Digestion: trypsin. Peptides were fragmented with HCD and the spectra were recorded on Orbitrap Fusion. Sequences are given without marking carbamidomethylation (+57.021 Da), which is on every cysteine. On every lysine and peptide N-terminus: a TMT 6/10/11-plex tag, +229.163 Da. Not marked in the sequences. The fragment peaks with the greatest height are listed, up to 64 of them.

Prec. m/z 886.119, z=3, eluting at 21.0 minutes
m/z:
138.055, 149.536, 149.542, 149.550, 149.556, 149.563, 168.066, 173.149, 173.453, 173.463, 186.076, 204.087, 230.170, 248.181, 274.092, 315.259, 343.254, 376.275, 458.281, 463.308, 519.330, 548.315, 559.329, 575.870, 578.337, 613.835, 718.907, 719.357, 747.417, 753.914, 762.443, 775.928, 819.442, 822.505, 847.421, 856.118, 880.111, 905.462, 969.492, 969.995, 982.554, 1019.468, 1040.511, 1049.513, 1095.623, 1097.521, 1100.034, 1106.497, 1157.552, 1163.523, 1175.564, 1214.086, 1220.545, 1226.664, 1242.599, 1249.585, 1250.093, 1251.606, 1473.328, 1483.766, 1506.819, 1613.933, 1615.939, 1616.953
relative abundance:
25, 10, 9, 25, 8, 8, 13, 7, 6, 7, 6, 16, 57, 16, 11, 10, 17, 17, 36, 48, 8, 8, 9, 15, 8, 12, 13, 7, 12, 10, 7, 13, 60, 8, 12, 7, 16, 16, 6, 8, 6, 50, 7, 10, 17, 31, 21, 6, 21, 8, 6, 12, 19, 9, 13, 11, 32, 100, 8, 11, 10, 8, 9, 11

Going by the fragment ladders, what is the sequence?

With m/z 886.119 and charge 3+, the precursor has a neutral mass of 2655.335 Da.

With water plus a proton (19.018) as the starting point, the y ladder from the C-terminus reads:
y1 376.275: +357.257 = K(+229.16)
y2 463.308: +87.033 = S
y3 578.337: +115.029 = D
y5 1095.623: +517.286 = a gap consistent with C(+57.02) + K(+229.16)
y6 1226.664: +131.041 = M
Last y ion to whole peptide (MH+): 1429.68 = residues left unassigned

Reading the b ions from the N-terminus, with a proton (1.007) as the start:
b1 343.254: +342.247 = L/I with the terminal +229.16
b2 458.281: +115.027 = D
b3 559.329: +101.048 = T
b4 719.357: +160.028 = C(+57.02)
b5 847.421: +128.064 = Q
b7 1019.468: +172.047 = a gap consistent with D + G
b8 1106.497: +87.029 = S
b9 1163.523: +57.026 = G
b10 1220.545: +57.022 = G

b 1220.545 plus y 1226.664 differs from the neutral mass plus two protons by 210.14 = a gap consistent with L/I + P

The steps fix LDTCQ[gap 172.047]SGG[gap 210.14]M[gap 517.286]DSK, where a mass stands for residues that they leave open. Leu and Ile weigh the same, so both are written L.

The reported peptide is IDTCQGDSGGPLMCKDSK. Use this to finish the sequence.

172.047 = GD (calculated 172.048)
210.14 = PL (calculated 210.137)
517.286 = C(cam)K(tmt) (calculated 517.289)
Total: 2655.327 Da calculated, 2655.335 Da from the precursor.

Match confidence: very strong, 99%
Identified fragments: cleaved tag at 230.170, a1 at 315.259, b1 at 343.254, y1 at 376.275, b2 at 458.281, y2 at 463.308, y5++ at 548.315, b3 at 559.329, y3 at 578.337, y6++ at 613.835, y8++ at 718.907, b4 at 719.357, y9++ at 747.417, y10++ at 775.928, y11++ at 819.442, b5 at 847.421, prec-H2O+++ at 880.111, y13++ at 905.462, y14++ at 969.492, y14++ isotope at 969.995, b7 at 1019.468, y15-H2O++ at 1040.511, y15++ at 1049.513, y5 at 1095.623, b16++ at 1097.521, y16++ at 1100.034, b8 at 1106.497, y17++ at 1157.552, b9 at 1163.523, b10 at 1220.545, y6 at 1226.664